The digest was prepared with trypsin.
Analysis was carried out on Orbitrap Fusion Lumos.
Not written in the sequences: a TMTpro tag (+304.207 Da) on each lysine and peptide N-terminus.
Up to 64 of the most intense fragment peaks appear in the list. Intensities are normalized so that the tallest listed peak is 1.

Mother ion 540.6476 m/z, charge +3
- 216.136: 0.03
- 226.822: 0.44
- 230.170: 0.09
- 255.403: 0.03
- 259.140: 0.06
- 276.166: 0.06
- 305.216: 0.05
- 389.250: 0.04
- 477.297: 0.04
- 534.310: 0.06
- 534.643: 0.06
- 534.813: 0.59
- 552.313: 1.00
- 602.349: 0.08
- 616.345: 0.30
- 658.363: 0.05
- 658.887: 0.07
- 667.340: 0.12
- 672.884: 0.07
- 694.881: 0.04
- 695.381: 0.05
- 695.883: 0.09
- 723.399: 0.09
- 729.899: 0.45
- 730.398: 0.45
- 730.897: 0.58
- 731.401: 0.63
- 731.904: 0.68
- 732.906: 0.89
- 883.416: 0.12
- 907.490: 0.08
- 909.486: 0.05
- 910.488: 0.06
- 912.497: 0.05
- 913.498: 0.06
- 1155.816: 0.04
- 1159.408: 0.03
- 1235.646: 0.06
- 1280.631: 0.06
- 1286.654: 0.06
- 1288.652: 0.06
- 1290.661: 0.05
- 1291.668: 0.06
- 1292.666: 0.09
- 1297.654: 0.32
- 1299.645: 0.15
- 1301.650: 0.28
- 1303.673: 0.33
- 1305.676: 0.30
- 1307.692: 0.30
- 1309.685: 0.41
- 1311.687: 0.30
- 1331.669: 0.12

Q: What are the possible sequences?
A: KSEDYLTR, probability 99%

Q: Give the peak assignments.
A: 552.313: y4, 534.813: b4^2+, 616.345: b5^2+, 667.340: y5, 883.416: y7, 672.884: b6^2+, 276.166: y2, 534.643: precursor-H2O^3+, 259.140: y2-NH3, 305.216: intact tag, 477.297: b3^2+, 389.250: y3

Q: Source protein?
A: Small ribosomal subunit protein uS9 (rpsI, Q6MQH4), residues 36 to 43.